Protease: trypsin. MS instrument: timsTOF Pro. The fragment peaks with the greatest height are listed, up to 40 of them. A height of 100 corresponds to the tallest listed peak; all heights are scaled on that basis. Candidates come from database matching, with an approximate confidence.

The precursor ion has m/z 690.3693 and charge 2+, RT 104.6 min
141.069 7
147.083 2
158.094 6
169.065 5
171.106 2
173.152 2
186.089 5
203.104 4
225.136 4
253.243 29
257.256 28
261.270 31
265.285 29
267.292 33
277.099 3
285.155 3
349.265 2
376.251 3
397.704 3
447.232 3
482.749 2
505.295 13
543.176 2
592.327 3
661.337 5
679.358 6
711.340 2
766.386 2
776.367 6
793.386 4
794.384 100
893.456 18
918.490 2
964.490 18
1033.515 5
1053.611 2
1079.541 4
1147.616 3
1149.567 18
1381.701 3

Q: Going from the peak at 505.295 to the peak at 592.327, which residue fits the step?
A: Gap: 87.032 | Match: serine (S) | Residue mass: 87.032

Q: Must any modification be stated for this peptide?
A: Yes. Present: a TMTpro tag on the N-terminus.

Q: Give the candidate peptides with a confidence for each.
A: [TMTpro]-AESSDVANAVL (99%)

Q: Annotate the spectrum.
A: internal-AN-CO = 158.094 | internal-AN = 186.089 | internal-VAN = 285.155 | b1 = 376.251 | b2 = 505.295 | b3 = 592.327 | b4 = 679.358 | a5 = 766.386 | b5-H2O = 776.367 | b5 = 794.384 | b6 = 893.456 | b7 = 964.490 | b9 = 1149.567

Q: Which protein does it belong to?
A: Pyruvate kinase (H671_4g13041, A0A098KXC0), residues 476 to 486; number of other genes with the same peptide: 4.

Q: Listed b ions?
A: b1, b2, b3, b4, b5, b6, b7 and b9.

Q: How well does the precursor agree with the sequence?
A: With a calculated m/z of 690.3705, the error comes to -1.8 ppm.